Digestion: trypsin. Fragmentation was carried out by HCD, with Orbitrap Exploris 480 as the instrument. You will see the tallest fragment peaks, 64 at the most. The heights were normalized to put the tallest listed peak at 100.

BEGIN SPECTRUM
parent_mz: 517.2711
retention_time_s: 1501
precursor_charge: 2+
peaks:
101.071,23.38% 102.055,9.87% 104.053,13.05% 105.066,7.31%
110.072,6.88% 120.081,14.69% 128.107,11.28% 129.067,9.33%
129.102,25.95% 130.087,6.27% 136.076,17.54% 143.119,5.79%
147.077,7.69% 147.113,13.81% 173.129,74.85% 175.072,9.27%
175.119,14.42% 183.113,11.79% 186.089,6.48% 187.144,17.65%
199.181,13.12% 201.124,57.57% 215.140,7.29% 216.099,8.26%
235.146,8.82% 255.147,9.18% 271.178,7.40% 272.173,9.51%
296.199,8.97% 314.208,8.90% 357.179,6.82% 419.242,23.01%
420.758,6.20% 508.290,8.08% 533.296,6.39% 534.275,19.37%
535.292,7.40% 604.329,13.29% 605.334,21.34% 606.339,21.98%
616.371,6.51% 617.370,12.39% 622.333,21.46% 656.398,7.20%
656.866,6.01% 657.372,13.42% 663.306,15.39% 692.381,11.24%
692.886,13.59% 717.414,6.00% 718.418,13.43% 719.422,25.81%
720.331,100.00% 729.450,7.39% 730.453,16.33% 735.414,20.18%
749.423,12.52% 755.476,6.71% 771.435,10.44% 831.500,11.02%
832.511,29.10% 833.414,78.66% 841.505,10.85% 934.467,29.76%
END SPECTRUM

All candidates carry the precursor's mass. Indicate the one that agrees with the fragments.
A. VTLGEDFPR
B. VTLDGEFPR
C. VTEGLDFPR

A, i.e. VTLGEDFPR. A count of matched b and y ions gives 10 for A, 8 for B and 7 for C.

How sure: high
Peak assignments:
mz,ion
175.119,y1
272.173,y2
419.242,y3
534.275,y4
663.306,y5
720.331,y6
833.414,y7
934.467,y8
201.124,b2
314.208,b3
255.147,y2-17
183.113,b2-18
296.199,b3-18
173.129,a2
187.144,int(TL-28)
215.140,int(TL)
102.055,E immonium
120.081,F immonium